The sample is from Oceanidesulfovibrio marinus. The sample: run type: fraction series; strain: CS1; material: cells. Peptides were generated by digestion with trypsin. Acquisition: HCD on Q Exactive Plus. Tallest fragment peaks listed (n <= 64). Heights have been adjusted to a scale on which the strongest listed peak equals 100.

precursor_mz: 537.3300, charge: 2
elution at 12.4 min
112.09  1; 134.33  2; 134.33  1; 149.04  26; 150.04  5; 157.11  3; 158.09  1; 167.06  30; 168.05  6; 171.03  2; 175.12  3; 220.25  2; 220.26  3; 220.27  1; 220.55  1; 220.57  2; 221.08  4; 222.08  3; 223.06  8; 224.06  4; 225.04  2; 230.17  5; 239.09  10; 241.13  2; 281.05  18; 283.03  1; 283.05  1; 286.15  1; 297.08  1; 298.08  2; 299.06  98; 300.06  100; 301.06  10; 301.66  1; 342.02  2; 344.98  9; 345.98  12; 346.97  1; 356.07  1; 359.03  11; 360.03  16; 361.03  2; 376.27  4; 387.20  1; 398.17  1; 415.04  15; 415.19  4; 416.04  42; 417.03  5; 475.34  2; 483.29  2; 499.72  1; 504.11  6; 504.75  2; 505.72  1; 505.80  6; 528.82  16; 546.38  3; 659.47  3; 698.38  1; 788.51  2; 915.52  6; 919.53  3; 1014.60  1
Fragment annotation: 376.27 -> y1 +K(tmt); 475.34 -> y2 +V; 546.38 -> y3 +A; 659.47 -> y4 +I; 788.51 -> y5 +E; 286.15 -> b2 +RE; 415.19 -> b3 +E; 698.38 -> b6 +IAV; 398.17 -> b3-NH3; 387.20 -> a3; 528.82 -> p-NH3²⁺; 112.09 -> imm. R-NH3; 230.17 -> intact tag
Best match: REEIAVK(tmt), fair, 65%
Precursor neutral mass: 1072.645 Da